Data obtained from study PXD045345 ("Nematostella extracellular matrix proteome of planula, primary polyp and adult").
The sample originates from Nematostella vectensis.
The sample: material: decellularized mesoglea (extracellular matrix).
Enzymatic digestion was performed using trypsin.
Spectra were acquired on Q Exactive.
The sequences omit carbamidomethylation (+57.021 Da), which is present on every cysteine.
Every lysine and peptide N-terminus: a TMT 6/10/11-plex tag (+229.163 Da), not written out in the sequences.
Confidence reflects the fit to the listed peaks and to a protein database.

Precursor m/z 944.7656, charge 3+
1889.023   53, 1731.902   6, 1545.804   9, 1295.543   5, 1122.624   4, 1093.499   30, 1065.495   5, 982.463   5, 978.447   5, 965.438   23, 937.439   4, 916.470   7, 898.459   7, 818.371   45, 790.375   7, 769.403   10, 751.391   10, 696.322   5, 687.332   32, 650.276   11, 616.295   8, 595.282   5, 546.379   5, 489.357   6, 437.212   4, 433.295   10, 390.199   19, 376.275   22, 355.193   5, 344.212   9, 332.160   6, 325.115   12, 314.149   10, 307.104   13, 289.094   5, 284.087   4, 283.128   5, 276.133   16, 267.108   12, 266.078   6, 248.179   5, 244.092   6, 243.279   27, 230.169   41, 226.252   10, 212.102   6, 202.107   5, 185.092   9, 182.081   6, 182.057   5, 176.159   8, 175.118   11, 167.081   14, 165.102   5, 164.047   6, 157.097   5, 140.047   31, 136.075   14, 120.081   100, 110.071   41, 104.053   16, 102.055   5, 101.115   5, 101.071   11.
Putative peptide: CPEAMFQPSFLGMESAGIHETTY [99%]
Modifications: only the fixed ones
Formula: C122[13C]4H187N28[15N]O39S3
Calculated monoisotopic mass: 2831.2808 Da
Share of listed intensity explained: 60%
Bond coverage: 11 of 22
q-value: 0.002
Cleavage: one end was not made by the enzyme
Interpreted peaks: 101.071 [Imm-Q] | 102.055 [Imm-E] | 104.053 [Imm-M] | 110.071 [Imm-H] | 120.081 [Imm-F] | 136.075 [Imm-Y] | 157.097 [int. PS-CO] | 167.081 [int. PS-H2O] | 182.081 [y1] | 185.092 [int. PS] | 230.169 [cleaved tag] | 267.108 [int. HE] | 276.133 [int. FQ] | 283.128 [y2] | 314.149 [int. PSF-H2O] | 332.160 [int. PSF] | 390.199 [b1] | 437.212 [int. GIHE] | 616.295 [b3] | 650.276 [y5] | 687.332 [b4] | 790.375 [a5] | 818.371 [b5] | 937.439 [a6] | 965.438 [b6] | 978.447 [y9] | 1065.495 [a7] | 1093.499 [b7] | 1295.543 [y12]